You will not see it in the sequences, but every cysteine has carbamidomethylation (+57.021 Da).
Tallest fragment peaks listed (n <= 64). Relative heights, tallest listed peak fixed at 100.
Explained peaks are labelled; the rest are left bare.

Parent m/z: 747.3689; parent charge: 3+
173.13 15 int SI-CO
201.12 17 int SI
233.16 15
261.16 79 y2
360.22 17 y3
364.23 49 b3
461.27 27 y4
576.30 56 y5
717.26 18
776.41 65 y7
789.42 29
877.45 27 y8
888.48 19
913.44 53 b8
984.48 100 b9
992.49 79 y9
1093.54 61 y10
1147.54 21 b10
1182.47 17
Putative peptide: ILHFDETGAYTDTSIDTVNK - 90%
Elemental formula: C98H150N24O36 | Calculated monoisotopic mass: 2239.0645 Da | Mass error: +9.1 ppm | Intensity explained: 87%

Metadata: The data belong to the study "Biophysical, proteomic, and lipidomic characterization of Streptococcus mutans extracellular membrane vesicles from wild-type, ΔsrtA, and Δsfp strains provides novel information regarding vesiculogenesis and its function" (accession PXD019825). Biological source: Streptococcus mutans serotype C. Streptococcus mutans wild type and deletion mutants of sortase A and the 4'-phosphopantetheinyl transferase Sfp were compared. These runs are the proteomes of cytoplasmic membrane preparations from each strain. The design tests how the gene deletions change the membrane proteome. Sample conditions: material: cytoplasmic membrane; medium: Terleckyj defined medium; genotype: srtA deletion. The proteins underwent trypsin digestion. The data come from Q Exactive HF.